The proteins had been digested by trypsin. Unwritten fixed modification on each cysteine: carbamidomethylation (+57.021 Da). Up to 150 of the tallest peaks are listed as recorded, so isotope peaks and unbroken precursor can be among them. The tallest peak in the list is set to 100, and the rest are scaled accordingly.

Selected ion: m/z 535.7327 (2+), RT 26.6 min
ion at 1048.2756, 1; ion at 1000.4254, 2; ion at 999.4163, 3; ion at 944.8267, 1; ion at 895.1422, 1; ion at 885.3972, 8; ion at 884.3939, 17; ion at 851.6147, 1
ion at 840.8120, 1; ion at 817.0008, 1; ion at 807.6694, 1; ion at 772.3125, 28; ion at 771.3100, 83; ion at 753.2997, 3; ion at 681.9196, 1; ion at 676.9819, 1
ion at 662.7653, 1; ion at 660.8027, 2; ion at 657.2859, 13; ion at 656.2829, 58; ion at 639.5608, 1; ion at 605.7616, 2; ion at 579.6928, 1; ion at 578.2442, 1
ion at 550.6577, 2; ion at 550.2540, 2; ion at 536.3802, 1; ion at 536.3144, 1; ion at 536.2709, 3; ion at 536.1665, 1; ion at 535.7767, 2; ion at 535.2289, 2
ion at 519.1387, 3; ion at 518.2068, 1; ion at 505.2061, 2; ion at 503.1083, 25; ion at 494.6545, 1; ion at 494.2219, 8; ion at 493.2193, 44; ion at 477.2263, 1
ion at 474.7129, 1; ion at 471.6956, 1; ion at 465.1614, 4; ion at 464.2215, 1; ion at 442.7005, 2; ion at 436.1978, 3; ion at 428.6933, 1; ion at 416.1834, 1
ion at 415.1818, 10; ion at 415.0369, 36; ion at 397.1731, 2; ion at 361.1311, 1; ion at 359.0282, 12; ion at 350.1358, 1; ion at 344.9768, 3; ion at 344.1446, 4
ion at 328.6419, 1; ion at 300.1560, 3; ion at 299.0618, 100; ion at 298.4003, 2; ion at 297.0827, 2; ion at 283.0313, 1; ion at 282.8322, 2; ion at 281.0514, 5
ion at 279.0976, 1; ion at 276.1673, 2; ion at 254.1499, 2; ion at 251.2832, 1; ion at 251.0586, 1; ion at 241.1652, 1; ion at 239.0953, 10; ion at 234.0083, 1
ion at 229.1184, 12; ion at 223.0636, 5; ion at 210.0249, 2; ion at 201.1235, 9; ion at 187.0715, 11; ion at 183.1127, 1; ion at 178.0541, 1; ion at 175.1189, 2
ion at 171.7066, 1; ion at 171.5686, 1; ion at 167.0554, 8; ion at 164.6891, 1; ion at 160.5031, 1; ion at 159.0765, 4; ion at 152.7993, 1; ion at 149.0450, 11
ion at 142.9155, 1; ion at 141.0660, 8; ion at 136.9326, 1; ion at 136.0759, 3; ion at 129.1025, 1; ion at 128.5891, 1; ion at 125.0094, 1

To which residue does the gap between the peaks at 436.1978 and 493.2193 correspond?
The observed gap, 57.0215, agrees with the residue mass of glycine (G), 57.0215.

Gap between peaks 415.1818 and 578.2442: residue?
Here the gap is 163.0624, a match for tyrosine (Y) with its residue mass of 163.0633.

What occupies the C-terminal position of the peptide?
Arginine, written R.

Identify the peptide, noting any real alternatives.
ADIDYGCTR [99%]

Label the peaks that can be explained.
771.3100	y6
656.2829	y5
493.2193	y4
772.3125	y6 13C
884.3939	y7
657.2859	y5 13C
229.1184	internal DI
187.0715	b2
415.1818	b4
201.1235	internal DI-28
885.3972	y7 13C
494.2219	y4 13C
159.0765	a2
344.1446	internal DID
136.0759	immonium Y
300.1560	b3
436.1978	y3
999.4163	y8
753.2997	y6-18
175.1189	y1
442.7005	y7^2+
276.1673	y2
550.2540	a5
397.1731	b4-18
1000.4254	y8 13C
328.6419	y5^2+
578.2442	b5
279.0976	internal DY
416.1834	b4 13C

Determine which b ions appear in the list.
b2, b3, b4 and b5.